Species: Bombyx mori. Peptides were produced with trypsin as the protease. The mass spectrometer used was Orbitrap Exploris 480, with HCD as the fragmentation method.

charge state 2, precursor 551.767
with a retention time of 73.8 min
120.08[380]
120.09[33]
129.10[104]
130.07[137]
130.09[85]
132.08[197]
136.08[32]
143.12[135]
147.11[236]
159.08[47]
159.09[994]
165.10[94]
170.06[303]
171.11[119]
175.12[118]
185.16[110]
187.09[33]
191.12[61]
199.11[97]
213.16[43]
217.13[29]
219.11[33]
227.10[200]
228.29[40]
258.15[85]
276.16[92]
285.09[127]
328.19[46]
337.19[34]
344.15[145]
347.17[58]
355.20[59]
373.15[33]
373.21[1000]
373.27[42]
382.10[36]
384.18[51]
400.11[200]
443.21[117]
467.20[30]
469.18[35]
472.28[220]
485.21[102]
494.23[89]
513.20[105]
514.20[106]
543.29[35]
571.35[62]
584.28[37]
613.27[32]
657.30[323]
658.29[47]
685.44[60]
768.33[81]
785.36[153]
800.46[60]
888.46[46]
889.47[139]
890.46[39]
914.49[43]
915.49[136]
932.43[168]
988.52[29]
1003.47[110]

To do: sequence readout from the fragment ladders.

For precursor m/z 551.767 and charge 2+: neutral mass 1101.519 Da.

Series: y; read from: C-terminus; start: water plus a proton (19.018):
y1 175.12: +156.10 = R
y3 347.17: +172.05 = a mass that would fit D + G
y4 494.23: +147.06 = F
y5 657.30: +163.07 = Y
y6 785.36: +128.06 = Q
y7 932.43: +147.07 = F
y8 1003.47: +71.04 = A
Beyond the last y ion, up to the whole peptide (MH+): 99.06 = V

What the steps support is VAFQYF<172.05>R; they leave the rest open.

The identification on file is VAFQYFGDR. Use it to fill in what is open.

- GD: calculated 172.048, observed 172.05
The peptide's calculated mass is 1101.524 Da.

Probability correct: 90%
Ion assignments: 120.08 -> immonium F | 136.08 -> immonium Y | 143.12 -> a2+ | 171.11 -> b2+ | 175.12 -> y1+ | 347.17 -> y3+ | 384.18 -> y6-H2O++ | 494.23 -> y4+ | 657.30 -> y5+ | 768.33 -> y6-NH3+ | 785.36 -> y6+ | 932.43 -> y7+ | 1003.47 -> y8+